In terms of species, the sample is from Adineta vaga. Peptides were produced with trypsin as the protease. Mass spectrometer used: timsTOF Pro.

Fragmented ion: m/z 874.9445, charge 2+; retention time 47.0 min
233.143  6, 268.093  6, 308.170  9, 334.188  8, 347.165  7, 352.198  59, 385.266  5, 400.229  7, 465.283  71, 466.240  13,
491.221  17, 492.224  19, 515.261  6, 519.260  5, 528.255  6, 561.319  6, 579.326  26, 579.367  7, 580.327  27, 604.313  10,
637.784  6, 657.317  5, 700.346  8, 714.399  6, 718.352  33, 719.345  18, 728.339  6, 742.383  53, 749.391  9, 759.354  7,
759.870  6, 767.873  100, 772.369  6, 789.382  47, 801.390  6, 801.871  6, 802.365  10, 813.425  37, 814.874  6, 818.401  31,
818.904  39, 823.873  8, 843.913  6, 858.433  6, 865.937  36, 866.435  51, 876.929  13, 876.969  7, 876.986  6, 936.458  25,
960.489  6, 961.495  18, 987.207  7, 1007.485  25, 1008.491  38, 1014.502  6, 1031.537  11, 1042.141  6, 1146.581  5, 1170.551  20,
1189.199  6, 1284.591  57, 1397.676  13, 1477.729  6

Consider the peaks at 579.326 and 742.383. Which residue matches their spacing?
With a residue mass of 163.063, tyrosine (Y) matches the gap of 163.057.

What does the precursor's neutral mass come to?
Subtract 1.00728 from the m/z and multiply the result by 2: 1747.874 Da.

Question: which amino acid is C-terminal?
Arginine [R].

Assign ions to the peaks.
347.165 is y3 +DGR, 491.221 is y5 +GS, 604.313 is y6 +I, 718.352 is y7 +N, 789.382 is y8 +A, 936.458 is y9 +F, 1007.485 is y10 +A, 1170.551 is y11 +Y, 1284.591 is y12 +N, 1397.676 is y13 +I, 767.873 is y14 2+ +H, 818.401 is y15 2+ +T, 352.198 is b3 +ITH, 465.283 is b4 +I, 579.326 is b5 +N, 742.383 is b6 +Y, 813.425 is b7 +A, 960.489 is b8 +F, 1031.537 is b9 +A, 700.346 is y7-H2O, 772.369 is y8-NH3, 759.354 is y14-NH3 2+, 334.188 is b3-H2O, 561.319 is b5-H2O, 1014.502 is b9-NH3, 865.937 is prec-H2O 2+, 866.435 is prec-NH3 2+, 466.240 is int THIN, 528.255 is int HINY, 818.904 is y15 2+ isotope

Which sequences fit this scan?
ITHINYAFANIGSDGR
Certainty: 99%
Other candidates: none

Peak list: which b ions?
b3, b4, b5, b6, b7, b8 and b9.

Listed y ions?
y3, y5, y6, y7, y8, y9, y10, y11, y12, y13, y14 and y15.